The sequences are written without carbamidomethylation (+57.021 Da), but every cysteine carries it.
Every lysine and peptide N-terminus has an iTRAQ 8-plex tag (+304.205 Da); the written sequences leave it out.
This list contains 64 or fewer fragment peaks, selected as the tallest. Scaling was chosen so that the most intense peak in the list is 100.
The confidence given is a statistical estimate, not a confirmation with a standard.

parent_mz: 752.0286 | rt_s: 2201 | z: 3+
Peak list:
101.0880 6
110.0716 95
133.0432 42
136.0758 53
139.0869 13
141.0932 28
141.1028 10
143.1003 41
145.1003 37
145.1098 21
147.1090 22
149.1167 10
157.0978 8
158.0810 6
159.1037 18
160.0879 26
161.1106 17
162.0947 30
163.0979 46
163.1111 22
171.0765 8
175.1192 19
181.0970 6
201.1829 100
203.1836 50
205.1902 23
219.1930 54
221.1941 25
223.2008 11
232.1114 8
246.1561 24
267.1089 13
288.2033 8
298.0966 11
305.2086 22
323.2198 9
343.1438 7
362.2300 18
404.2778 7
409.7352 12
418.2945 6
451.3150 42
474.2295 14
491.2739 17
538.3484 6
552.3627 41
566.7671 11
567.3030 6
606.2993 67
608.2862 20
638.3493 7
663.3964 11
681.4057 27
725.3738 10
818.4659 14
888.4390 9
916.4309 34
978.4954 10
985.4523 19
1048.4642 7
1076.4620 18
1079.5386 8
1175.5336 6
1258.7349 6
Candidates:
1) GEDFYCVTCHETK | very high, 99%
Theoretical neutral mass: 2253.0656 Da
Precursor mass error: -0.7 ppm
Share of listed intensity explained: 39%
Protein's organism: Homo sapiens
Labelled peaks:
- 110.0716: Imm-H
- 133.0432: Imm-C(cam)
- 136.0758: Imm-Y
- 305.2086: intact tag
- 362.2300: b1+
- 409.7352: y4++
- 451.3150: y1+
- 491.2739: b2+
- 552.3627: y2+
- 606.2993: b3+
- 663.3964: y3-H2O+
- 681.4057: y3+
- 818.4659: y4+
- 888.4390: a5+
- 916.4309: b5+
- 978.4954: y5+
- 1048.4642: a6+
- 1076.4620: b6+
- 1079.5386: y6+
- 1175.5336: b7+

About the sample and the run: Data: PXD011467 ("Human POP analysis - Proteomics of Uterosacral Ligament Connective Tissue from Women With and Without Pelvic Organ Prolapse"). Organism: Homo sapiens. Recorded for this sample: material: uterosacral ligament connective tissue. Proteins were subjected to digestion with trypsin. MS instrument: Q Exactive.